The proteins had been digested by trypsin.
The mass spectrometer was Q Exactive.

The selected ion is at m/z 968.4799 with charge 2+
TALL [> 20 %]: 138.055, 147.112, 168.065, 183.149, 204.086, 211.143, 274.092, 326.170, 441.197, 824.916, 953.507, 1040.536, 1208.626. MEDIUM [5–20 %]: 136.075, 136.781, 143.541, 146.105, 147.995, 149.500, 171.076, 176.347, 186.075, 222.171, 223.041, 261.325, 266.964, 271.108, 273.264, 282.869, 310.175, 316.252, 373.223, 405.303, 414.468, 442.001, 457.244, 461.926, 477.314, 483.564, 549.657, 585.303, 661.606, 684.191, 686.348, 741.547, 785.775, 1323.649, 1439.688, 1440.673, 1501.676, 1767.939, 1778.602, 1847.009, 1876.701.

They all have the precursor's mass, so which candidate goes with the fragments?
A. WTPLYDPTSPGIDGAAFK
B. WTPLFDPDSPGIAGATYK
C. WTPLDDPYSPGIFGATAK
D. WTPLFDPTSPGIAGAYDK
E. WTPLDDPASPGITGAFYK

Candidate E: WTPLDDPASPGITGAFYK. The counts of b and y ions that match are 2 for A, 3 for B, 4 for C, 2 for D and 10 for E.

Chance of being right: 0.99
Peak identities: {"136.075": "imm(Y)", "147.112": "y1+", "310.175": "y2+", "326.170": "int PLD", "441.197": "int PLDD", "457.244": "y3+", "585.303": "y5+", "686.348": "y6+", "824.916": "y16++", "953.507": "y9+", "1040.536": "y10+", "1208.626": "y12+", "1323.649": "y13+"}